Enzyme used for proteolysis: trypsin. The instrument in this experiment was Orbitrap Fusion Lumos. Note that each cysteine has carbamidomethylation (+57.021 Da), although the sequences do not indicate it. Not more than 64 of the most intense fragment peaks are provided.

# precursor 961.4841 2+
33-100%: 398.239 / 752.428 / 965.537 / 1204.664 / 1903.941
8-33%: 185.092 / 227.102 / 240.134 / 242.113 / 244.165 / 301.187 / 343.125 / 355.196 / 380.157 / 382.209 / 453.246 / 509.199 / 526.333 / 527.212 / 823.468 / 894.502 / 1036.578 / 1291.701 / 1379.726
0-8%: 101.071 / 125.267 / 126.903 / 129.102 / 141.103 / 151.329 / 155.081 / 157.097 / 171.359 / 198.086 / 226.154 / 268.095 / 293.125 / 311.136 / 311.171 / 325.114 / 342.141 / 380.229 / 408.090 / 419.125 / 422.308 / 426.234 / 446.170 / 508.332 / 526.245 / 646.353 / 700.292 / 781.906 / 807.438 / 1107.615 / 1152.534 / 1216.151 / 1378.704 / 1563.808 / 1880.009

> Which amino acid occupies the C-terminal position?
Residue: lysine (K).

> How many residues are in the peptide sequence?
It contains 21 residues.

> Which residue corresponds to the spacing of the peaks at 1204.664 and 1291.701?
gap=87.037; residue=serine (S); residue mass=87.032

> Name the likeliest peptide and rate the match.
QSSGPSSSPAAAAAPEKPGPK (0.99)

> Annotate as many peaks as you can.
101.071	a1
129.102	y1-H2O
155.081	int GP
157.097	int PS-CO
185.092	int PS
198.086	b2-H2O
226.154	y2-H2O
227.102	int PE
240.134	int PAA
242.113	int SGP
244.165	y2
301.187	y3
311.171	int PAAA
342.141	b4-H2O
343.125	b4-NH3
355.196	int PEK
380.229	y4-H2O
382.209	int PAAAA
398.239	y4
426.234	int APEK
453.246	int PAAAAA
526.333	y5
527.212	b6-NH3
646.353	y14++
700.292	b8-H2O
752.428	y7
781.906	y17++
823.468	y8
894.502	y9
965.537	y10
1036.578	y11
1107.615	y12
1152.534	b14-H2O
1204.664	y13
1291.701	y14